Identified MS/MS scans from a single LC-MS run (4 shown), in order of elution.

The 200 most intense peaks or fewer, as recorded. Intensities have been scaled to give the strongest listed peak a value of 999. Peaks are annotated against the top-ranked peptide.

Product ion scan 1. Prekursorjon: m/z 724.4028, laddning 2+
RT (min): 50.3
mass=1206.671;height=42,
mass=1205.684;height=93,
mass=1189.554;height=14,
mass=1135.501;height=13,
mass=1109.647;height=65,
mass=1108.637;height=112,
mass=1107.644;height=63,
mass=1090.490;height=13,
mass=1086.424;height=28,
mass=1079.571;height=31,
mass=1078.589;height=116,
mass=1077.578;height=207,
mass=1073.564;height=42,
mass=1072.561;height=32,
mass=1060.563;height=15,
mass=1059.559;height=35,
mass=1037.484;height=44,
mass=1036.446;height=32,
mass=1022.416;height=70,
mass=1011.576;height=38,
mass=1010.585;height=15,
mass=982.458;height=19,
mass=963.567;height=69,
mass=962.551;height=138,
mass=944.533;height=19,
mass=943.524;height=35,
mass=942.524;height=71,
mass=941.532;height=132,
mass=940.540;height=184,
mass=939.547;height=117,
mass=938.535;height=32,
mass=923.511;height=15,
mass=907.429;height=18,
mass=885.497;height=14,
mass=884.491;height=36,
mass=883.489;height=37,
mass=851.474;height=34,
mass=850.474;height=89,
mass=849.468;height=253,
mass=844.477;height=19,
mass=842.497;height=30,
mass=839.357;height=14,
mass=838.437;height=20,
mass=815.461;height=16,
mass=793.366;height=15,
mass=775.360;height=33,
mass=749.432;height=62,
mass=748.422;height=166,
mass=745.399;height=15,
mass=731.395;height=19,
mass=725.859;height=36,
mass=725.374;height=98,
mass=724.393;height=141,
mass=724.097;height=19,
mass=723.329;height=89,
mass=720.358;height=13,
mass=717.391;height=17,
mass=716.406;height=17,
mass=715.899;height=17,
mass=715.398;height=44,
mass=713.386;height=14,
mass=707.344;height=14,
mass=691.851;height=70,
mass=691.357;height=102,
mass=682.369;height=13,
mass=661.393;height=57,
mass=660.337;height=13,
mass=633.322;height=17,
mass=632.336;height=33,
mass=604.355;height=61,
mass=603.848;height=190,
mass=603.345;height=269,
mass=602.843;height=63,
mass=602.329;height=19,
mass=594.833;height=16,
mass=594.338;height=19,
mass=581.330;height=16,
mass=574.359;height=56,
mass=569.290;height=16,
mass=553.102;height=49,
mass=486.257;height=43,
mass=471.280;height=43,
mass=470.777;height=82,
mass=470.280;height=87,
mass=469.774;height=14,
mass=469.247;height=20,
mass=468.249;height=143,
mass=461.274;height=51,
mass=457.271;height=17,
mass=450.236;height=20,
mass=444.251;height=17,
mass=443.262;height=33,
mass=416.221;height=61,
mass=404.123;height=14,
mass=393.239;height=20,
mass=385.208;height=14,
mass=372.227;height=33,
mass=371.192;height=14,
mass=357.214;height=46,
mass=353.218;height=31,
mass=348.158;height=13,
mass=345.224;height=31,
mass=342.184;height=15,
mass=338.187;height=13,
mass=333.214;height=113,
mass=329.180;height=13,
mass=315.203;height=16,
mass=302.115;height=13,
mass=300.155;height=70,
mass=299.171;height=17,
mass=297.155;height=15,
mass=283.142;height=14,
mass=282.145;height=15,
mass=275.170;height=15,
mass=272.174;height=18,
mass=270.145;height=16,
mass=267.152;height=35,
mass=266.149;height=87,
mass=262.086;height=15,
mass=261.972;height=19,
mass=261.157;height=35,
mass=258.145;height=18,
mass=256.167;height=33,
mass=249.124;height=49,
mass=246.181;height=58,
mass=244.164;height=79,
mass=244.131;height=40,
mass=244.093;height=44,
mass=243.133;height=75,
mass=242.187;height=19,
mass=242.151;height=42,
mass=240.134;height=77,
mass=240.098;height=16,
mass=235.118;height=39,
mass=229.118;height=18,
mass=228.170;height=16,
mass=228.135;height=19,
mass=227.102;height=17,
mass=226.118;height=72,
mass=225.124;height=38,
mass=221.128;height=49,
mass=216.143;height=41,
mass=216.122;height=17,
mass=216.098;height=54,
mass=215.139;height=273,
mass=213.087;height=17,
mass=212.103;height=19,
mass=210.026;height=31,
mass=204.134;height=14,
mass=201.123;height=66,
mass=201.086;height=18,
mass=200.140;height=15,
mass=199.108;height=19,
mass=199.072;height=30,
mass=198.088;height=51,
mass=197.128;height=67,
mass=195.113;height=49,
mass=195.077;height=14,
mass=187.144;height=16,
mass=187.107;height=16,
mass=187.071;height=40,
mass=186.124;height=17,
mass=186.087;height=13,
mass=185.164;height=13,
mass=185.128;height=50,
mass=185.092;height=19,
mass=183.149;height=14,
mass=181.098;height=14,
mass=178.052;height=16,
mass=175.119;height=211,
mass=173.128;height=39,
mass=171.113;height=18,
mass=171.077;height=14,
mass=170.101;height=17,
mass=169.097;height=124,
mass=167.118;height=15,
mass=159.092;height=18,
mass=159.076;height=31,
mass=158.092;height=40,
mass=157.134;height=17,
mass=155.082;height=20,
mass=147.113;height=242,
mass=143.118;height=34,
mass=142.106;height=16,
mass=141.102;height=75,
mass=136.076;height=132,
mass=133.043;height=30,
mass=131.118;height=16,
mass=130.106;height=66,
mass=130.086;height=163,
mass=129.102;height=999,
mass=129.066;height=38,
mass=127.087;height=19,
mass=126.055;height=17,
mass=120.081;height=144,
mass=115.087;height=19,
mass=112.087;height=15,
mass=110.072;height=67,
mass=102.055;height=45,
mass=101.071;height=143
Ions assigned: y1-H2O = 129.102, a2 = 215.139, y11^2 = 603.345, y8 = 849.468, y1 = 147.113, y10 = 1077.578, y11^2 isotope = 603.848, y7 = 748.422, y1-NH3 = 130.086, b4-H2O = 468.249, Q immonium = 101.071, y9 = 962.551, y10 isotope = 1078.589, y3 = 333.214, y11 = 1205.684, y8 isotope = 850.474, b2 = 243.133, y1-H2O isotope = 130.106, y7 isotope = 749.432, y11^2 2nd isotope = 604.355, y2 = 246.181, y6 = 661.393, y5 = 574.359, y4 = 461.274, internal LKD = 357.214, a1 = 102.055, parent-H2O^2 = 715.398, b4 = 486.257, a2 isotope = 216.143, b2-H2O = 225.124, y10-H2O = 1059.559, y8 2nd isotope = 851.474, y4-H2O = 443.262, b3-H2O = 353.218, y7-NH3 = 731.395, y11-H2O^2 = 594.338, parent-H2O^2 2nd isotope = 716.406, y4-NH3 = 444.251, parent-H2O^2 isotope = 715.899, b5-H2O = 581.330, y3-H2O = 315.203, y2-H2O = 228.170, y10-H2O isotope = 1060.563, b6-NH3^2 = 342.184, b7-H2O^2 = 385.208, internal SLQ = 329.180
Proposed sequence: ELKDLTSSLQSVK (firm, 99%)
Theoretical neutral mass: 1446.7930 Da; Intensity explained: 44%; Protein: Centrosomal protein of 128 kDa (CEP128, Q6ZU80)

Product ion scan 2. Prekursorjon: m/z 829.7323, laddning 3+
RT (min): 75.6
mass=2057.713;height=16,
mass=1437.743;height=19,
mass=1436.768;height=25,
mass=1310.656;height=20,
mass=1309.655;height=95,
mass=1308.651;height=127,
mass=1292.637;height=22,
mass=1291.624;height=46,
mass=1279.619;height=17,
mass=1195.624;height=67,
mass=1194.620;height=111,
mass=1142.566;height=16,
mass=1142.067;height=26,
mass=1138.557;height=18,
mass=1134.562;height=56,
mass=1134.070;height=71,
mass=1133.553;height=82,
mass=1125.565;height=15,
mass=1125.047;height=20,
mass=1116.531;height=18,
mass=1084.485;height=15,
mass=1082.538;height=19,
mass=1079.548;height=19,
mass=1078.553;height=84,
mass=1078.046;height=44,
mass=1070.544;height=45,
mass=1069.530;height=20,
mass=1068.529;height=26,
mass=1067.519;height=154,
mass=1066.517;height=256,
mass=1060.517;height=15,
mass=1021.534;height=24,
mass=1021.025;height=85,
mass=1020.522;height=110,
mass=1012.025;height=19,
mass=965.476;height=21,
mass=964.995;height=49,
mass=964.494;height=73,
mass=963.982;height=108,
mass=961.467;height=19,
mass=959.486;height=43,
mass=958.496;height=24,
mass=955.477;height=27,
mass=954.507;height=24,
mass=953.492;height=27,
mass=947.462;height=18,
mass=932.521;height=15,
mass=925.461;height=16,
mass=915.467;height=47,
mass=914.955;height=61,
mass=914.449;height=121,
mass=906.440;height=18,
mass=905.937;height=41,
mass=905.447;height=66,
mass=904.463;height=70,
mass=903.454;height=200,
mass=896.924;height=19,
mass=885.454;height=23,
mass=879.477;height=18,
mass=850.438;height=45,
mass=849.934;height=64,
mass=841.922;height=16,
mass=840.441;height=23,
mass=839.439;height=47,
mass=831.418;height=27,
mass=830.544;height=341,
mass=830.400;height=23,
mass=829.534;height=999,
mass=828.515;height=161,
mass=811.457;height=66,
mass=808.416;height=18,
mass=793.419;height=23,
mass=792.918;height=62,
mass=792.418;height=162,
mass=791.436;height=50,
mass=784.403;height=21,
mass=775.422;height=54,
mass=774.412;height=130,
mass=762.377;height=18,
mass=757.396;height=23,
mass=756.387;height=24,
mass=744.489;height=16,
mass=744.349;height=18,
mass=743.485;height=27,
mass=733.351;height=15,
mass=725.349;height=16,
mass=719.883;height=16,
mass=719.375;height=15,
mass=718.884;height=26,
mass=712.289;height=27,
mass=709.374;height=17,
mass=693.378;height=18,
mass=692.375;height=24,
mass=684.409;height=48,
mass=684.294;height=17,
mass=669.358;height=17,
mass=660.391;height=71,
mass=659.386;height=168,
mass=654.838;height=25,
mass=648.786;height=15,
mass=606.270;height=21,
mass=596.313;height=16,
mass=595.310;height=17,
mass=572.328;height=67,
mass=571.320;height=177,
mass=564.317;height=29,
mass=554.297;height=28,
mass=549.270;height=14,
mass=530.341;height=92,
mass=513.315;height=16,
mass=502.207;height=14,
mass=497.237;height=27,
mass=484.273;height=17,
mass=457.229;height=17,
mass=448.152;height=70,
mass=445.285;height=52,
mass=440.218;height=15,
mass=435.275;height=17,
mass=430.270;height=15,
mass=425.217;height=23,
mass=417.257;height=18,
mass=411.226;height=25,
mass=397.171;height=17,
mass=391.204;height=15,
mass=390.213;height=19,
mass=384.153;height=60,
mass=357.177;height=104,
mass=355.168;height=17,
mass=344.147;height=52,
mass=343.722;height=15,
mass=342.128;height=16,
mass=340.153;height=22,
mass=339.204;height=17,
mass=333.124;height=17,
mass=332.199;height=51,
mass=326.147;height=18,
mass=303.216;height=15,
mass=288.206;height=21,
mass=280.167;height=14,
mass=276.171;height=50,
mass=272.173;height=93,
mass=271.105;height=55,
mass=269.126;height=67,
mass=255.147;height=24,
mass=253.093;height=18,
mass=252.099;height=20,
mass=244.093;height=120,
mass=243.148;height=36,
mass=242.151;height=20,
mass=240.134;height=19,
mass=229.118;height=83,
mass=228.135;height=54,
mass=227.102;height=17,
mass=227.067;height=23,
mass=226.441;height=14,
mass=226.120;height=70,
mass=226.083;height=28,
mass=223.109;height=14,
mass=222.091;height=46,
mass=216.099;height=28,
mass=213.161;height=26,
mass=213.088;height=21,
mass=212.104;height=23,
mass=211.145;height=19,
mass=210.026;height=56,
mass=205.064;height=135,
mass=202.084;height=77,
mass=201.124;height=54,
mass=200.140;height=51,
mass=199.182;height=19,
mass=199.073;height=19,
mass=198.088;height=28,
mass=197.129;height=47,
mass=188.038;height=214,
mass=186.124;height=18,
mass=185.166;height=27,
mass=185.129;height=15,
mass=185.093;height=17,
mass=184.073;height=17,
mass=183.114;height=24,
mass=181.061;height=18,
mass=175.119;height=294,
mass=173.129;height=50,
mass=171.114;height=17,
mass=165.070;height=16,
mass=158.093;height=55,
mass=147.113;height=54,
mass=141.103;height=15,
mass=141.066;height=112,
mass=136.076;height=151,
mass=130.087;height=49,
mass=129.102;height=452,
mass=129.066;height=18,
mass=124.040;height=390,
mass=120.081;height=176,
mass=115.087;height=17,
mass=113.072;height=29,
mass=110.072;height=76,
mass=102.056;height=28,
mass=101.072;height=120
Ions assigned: y1 = 175.119, y8 = 1066.517, y7 = 903.454, F immonium = 120.081, y5 = 659.386, y12^2 = 792.418, y8 isotope = 1067.519, Y immonium = 136.076, b2 = 205.064, y6 = 774.412, y10 = 1308.651, y14^2 = 914.449, internal QD = 244.093, Q immonium = 101.072, b2-CH4SO = 141.066, y9 = 1194.620, y16^2 = 1020.522, y15^2 = 963.982, internal QDL = 357.177, y10 isotope = 1309.655, y4 = 530.341, y16^2 isotope = 1021.025, y17^2 isotope = 1078.553, internal DL = 229.118, y18-NH3^2 = 1133.553, y5 isotope = 660.391, y7 isotope = 904.463, b4 = 448.152, y9 isotope = 1195.624, b3-CH4SO = 269.126, y14-H2O^2 = 905.447, y13^2 = 849.934, y12^2 isotope = 792.918, y14^2 isotope = 914.955, b4-CH4SO = 384.153, y1-NH3 = 158.093, y6 isotope = 775.422, internal DL-CO = 201.124, internal IN = 228.135, internal VED = 344.147, internal IN-CO = 200.140, internal FK = 276.171, y10-NH3 = 1291.624, y13^2 isotope = 850.438, y17^2 = 1078.046, y14-NH3^2 = 905.937, internal KN = 243.148, internal QD-CO = 216.099, E immonium = 102.056, internal LV-CO = 185.166, b5-CH4SO = 497.237, y15-NH3^2 = 955.477, internal LV = 213.161, y18^2 = 1142.067, y11^2 = 718.884, y8 2nd isotope = 1068.529, y11 = 1436.768, y10^2 = 654.838, y16^2 2nd isotope = 1021.534, y7-H2O = 885.454, y12^2 2nd isotope = 793.419, y10-NH3 isotope = 1292.637, y8 3rd isotope = 1069.530, y10 2nd isotope = 1310.656, y16-NH3^2 = 1012.025, internal FKN = 390.213, y14-NH3^2 isotope = 906.440, y3 = 417.257, b3 = 333.124, internal DLVE = 457.229, y4-NH3 = 513.315, y18^2 isotope = 1142.566, b7-CH4SO = 725.349, b18-NH3^2 = 1084.485, y2 = 303.216
Proposed sequence: GM[+15.9949]QDLVEDFKNKYEDEINKR (firm, 99%)
Theoretical neutral mass: 2486.1748 Da; Intensity explained: 47%; Protein: Keratin, type II cytoskeletal 6A (KRT6A, P02538)

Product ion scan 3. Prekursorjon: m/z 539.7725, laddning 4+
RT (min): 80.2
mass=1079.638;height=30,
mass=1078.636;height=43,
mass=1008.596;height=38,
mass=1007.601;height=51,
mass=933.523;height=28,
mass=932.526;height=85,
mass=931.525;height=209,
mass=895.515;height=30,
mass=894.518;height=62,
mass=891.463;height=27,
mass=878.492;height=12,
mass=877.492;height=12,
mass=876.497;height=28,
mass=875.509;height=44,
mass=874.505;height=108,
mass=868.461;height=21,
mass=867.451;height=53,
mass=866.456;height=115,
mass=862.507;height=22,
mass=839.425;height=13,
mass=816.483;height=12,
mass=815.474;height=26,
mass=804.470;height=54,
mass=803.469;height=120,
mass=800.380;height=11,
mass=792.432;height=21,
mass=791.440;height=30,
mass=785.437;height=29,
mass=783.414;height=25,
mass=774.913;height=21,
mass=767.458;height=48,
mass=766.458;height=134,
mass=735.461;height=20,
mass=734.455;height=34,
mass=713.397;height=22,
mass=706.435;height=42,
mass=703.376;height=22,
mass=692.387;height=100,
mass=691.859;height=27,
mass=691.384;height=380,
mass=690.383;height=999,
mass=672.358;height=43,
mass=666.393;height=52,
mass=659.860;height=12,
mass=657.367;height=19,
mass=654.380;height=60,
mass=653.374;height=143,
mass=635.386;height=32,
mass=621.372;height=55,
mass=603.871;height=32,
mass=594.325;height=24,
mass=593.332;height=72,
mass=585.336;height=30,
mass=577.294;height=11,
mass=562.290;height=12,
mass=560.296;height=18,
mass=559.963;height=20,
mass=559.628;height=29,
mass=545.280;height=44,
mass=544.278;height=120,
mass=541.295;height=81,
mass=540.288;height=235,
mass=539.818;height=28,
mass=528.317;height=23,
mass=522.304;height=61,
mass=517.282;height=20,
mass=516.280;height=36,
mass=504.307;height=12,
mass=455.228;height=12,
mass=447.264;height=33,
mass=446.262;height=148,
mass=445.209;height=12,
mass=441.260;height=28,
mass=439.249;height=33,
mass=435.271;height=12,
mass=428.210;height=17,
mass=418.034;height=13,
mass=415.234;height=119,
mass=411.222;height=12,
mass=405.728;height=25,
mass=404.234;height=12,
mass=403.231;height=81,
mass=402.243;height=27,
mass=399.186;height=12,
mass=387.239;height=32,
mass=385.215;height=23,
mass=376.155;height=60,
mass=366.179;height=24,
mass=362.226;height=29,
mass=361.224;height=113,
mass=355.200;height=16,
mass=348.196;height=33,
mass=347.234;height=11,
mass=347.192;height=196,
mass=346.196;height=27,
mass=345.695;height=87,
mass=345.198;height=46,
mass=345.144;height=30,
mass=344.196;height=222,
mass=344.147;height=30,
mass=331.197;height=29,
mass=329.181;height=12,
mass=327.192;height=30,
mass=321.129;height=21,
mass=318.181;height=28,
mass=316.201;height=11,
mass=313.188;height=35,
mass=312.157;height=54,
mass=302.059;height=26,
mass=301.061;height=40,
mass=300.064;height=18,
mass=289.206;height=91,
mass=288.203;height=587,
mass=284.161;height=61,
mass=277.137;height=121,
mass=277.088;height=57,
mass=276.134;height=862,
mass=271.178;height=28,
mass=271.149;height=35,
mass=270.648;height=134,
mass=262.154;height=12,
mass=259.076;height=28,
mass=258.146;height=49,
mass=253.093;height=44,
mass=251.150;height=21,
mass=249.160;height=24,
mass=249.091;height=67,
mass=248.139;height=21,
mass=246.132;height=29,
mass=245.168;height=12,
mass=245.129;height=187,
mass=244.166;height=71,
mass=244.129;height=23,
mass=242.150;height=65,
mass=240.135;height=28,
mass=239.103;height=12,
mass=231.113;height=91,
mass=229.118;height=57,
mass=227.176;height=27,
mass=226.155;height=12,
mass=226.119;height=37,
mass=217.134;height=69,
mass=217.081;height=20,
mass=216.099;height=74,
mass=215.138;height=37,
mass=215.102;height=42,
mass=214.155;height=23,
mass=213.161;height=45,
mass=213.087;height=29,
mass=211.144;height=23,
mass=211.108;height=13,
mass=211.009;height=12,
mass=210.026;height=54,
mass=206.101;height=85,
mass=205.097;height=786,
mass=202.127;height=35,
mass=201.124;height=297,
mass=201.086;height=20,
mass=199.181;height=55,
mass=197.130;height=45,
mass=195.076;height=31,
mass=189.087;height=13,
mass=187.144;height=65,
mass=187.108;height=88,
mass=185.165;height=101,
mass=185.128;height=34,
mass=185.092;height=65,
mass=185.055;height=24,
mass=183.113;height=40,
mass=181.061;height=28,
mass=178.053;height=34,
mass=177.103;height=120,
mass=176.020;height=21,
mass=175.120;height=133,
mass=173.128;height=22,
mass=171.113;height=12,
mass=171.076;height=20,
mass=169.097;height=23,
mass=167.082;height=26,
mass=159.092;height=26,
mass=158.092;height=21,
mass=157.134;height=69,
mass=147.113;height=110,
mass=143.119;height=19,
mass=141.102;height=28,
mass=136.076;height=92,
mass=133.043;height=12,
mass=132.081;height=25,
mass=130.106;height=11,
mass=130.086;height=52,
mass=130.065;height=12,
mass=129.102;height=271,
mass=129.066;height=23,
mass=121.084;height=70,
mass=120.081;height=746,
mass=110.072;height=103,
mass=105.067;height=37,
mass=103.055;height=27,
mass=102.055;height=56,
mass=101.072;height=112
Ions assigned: y2 = 288.203, y5 = 653.374, y6 = 766.458, y4^2 = 270.648, y1 = 175.120, Q immonium = 101.072, H immonium = 110.072, y2 isotope = 289.206, y3 = 403.231, a2 = 249.091, y7 = 894.518, y5 isotope = 654.380, b3 = 376.155, b2 = 277.088, E immonium = 102.055, b3-CH4SO = 312.157, y8 = 1007.601, y6 isotope = 767.458, y9 = 1078.636, y8 isotope = 1008.596, y4^2 isotope = 271.149, y7-NH3^2 = 439.249, y10^2 = 603.871, y9 isotope = 1079.638, y5^2 = 327.192, y7 isotope = 895.515, b2-CH4SO = 213.087, y11^3 = 441.260, y2-NH3 = 271.178, b2-H2O = 259.076, y13^2 = 783.414, y1-NH3 = 158.092, y13-NH3^2 = 774.913, b4-CH4SO = 399.186, y3 isotope = 404.234, y8^2 = 504.307, b14-NH3^2 = 800.380
Proposed sequence: M[+15.9949]EVSQEDDKALQLLHDIR (firm, 99%)
Theoretical neutral mass: 2155.0579 Da; Intensity explained: 18%; Protein: Citron Rho-interacting kinase (CIT, O14578)

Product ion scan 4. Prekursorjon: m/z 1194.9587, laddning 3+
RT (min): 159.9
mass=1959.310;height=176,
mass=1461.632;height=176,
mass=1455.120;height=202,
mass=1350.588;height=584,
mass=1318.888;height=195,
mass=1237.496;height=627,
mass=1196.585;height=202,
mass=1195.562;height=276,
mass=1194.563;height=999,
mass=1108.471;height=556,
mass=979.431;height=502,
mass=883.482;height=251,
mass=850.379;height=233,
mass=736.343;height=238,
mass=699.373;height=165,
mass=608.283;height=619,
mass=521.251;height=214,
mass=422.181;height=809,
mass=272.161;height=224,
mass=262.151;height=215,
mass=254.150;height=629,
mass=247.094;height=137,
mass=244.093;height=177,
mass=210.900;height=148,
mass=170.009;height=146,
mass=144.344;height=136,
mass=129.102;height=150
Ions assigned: y3 = 422.181, b3-H2O = 254.150, y10 = 1237.496, y5 = 608.283, y11 = 1350.588, y9 = 1108.471, y8 = 979.431, b9 = 883.482, y6 = 736.343, y7 = 850.379, b3 = 272.161, y2 = 262.151, y4 = 521.251, internal NE = 244.093, y12-NH3 = 1461.632, b7 = 699.373
Proposed sequence: LSALNEALALDKVGLNQQLLQLEEENQSVC[+57.0215]SR (good, 90%)
Theoretical neutral mass: 3581.8359 Da; Intensity explained: 69%; Protein: Centrosome-associated protein CEP250 (CEP250, Q9BV73)

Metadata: The sample under study is from Homo sapiens. The study identifies the protein content of purified human centrosomes. Two independently prepared centrosome fractions were analysed by nanoLC-MS/MS and their protein contents compared. Recorded for this sample: material: purified centrosomes; extract: centrosome fraction; method: nanoLC-MS/MS, Q Exactive. Proteins were proteolysed with trypsin. Dissociation method: HCD.